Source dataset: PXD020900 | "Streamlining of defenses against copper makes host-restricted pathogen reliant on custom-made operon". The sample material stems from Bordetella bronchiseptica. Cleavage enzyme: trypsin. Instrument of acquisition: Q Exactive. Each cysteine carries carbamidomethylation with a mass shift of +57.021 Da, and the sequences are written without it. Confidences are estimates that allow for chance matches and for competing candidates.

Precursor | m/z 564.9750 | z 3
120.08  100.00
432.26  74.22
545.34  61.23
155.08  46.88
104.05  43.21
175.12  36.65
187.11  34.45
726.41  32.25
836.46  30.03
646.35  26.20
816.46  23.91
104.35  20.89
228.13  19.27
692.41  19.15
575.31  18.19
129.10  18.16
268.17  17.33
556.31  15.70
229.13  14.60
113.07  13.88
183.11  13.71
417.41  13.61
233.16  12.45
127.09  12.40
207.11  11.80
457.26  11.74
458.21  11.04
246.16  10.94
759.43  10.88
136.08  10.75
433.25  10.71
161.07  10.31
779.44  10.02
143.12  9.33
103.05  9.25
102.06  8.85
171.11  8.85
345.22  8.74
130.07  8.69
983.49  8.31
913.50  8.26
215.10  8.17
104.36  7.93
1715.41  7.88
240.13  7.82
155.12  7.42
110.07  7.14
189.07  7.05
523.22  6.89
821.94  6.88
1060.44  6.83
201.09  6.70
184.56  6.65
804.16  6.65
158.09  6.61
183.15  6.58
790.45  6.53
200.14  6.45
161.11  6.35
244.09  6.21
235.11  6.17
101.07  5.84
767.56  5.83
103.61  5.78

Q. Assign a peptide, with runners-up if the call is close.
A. KQVEALGMGSFLSVAR
Certainty: 99%

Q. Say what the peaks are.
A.
| m/z | ion |
|---|---|
| 120.08 | b2-H2O²⁺ |
| 432.26 | y4 |
| 545.34 | y5 |
| 104.05 | imm. M |
| 175.12 | y1 |
| 187.11 | int. SV |
| 726.41 | b7 |
| 836.46 | y8 |
| 228.13 | int. QV |
| 692.41 | y6 |
| 556.31 | b5 |
| 229.13 | y2-NH3 |
| 207.11 | int. SF-CO |
| 246.16 | y2 |
| 161.07 | int. GM-CO |
| 779.44 | y7 |
| 143.12 | int. LG-CO |
| 102.06 | imm. E |
| 171.11 | int. LG |
| 345.22 | y3 |
| 240.13 | b2-NH3 |
| 189.07 | int. GM |
| 201.09 | int. EA |
| 158.09 | y1-NH3 |
| 200.14 | int. QV-CO |
| 235.11 | int. SF |
| 101.07 | imm. Q |
Apparently also in the isolation window: DVPGLAELASR (2+), giving b2 215.10, y5 575.31, y6 646.35, y7 759.43, y8 816.46